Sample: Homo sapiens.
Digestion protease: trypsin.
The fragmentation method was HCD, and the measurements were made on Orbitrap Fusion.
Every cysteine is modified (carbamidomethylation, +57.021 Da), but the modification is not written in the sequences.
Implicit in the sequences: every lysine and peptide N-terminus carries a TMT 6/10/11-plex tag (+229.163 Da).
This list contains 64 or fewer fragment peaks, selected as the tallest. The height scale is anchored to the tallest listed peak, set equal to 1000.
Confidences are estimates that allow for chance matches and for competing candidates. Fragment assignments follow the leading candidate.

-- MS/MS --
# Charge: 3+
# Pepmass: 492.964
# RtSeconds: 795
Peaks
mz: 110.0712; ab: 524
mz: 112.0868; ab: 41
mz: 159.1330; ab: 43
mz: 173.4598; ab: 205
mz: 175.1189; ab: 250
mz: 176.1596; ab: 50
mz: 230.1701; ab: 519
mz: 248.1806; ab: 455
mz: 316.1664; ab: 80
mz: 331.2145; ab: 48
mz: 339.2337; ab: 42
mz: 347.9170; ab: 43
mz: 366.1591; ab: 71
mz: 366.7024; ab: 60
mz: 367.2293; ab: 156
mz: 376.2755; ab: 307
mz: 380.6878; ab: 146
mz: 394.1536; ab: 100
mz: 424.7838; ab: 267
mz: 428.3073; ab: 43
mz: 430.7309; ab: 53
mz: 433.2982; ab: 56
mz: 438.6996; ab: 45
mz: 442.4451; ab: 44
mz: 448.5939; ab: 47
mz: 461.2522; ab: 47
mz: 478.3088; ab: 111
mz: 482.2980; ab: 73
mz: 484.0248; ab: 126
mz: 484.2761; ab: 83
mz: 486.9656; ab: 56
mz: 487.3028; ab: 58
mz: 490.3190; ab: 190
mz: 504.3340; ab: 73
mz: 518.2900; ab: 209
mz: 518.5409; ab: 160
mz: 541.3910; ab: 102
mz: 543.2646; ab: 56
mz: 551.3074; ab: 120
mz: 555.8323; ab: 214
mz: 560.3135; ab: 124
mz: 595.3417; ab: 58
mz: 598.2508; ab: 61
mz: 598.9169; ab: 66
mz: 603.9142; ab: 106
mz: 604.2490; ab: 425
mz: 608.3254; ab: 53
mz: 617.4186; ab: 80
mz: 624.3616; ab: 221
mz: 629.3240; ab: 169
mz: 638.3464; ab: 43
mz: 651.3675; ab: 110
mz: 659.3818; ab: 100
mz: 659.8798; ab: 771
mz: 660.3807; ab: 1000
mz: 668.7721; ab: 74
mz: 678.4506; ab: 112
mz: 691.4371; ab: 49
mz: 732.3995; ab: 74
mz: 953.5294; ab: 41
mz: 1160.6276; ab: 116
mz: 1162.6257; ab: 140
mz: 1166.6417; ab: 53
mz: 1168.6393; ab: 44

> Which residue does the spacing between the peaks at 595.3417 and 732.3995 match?
Between the peaks lies a gap of 137.0578, matching histidine (H), for which the residue mass is 137.0589.

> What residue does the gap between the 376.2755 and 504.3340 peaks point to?
Peak-to-peak difference 128.0585; matches glutamine (Q), residue mass 128.0586.

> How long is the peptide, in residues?
8 amino acid residues.

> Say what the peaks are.
y1 +K 376.2755
y2 +Q 504.3340
y3 +L 617.4186
y7^2 555.8323
b1 +H 367.2293
b3 +LN[+0.9840] 595.3417
b4 +H 732.3995
b4^2 366.7024
b5^2 +Q 430.7309
b7^2 +LQ 551.3074
y2-17 487.3028
a1 339.2337
immonium H 110.0712
tag ion 230.1701

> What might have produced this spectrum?
#1 HLN[+0.9840]HQLQK (prob. 90%)

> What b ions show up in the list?
b1, b3, b4, b5 and b7.